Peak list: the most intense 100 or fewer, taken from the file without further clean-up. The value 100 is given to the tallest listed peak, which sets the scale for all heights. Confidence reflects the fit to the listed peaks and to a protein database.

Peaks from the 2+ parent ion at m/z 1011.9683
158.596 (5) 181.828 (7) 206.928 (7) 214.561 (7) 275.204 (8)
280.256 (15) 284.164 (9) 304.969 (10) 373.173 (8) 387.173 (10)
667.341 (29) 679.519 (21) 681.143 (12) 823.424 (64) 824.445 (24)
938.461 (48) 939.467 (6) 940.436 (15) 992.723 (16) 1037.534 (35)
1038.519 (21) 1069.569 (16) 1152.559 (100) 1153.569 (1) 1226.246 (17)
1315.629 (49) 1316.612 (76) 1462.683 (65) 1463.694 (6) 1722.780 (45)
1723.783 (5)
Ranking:
- TSLGDSFYDVDGVYESIR - 90%
Molecular formula: C89H131N21O33; Calculated monoisotopic mass: 2021.9218 Da; Explained intensity: 56%; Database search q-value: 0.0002; Measured neutral mass: 2021.922 Da
Annotated peaks: y10 at 1152.559, y12 at 1462.683, y7 at 823.424, y11 at 1315.629, y8 at 938.461, y9 at 1037.534, y5 at 667.341, b3-H2O at 284.164, SLGD internal at 373.173, y12 iso1 at 1463.694, y8 iso1 at 939.467, y10 iso1 at 1153.569

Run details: Origin (species): Candida albicans. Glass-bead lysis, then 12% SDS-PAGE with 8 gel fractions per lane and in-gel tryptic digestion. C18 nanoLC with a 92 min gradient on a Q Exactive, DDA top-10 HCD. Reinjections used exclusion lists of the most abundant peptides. Recorded for this sample: strain: T0; genotype: wild type; material: cells; medium: YPD; time: exponential phase (OD 1.0-1.5). Digestion was done with trypsin. MS instrument: Q Exactive.